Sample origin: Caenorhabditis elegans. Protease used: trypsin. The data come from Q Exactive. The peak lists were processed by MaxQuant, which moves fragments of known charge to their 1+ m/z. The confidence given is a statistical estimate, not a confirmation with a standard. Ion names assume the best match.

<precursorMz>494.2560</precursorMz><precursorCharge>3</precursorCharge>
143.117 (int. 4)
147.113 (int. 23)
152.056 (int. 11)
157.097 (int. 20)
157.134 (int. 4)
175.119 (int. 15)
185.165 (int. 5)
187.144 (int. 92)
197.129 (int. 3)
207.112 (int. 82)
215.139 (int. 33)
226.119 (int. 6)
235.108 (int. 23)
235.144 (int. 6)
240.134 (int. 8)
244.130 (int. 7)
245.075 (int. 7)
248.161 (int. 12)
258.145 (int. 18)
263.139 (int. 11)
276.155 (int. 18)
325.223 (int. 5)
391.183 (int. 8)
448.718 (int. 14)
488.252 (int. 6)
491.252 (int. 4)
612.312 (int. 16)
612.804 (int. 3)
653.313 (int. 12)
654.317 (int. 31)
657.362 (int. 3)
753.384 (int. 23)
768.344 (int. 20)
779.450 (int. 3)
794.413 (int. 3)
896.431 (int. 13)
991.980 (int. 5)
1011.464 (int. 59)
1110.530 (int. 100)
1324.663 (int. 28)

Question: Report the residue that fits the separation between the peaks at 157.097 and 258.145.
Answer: The gap amounts to 101.048; the matching residue is threonine (T) at residue mass 101.048.

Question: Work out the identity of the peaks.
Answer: y_1 = 147.113 | y_2 = 248.161 | y_5 = 653.313 | y_6 = 768.344 | y_7 = 896.431 | y_7^2 = 448.718 | y_8 = 1011.464 | y_9 = 1110.530 | y_10^2 = 612.312 | y_11 = 1324.663 | b_2 = 157.097 | b_3 = 258.145 | y_11-NH3^2 = 654.317 | b_3-H2O = 240.134 | parent-H2O^3 = 488.252 | TI-CO internal = 187.144 | TI-H2O internal = 197.129 | TI internal = 215.139 | DK internal = 244.130 | DE internal = 245.075

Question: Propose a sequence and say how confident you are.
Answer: {"GVTIVDKDEEFTK": "firm"}

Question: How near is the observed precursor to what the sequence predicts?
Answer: Calculated m/z 494.2558 implies an error of +0.3 ppm.

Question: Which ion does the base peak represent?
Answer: That peak, m/z 1110.530, is y_9: the last 9 residues (VDKDEEFTK), charge 1+.

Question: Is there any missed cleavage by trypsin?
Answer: The sequence shows 1: after K7.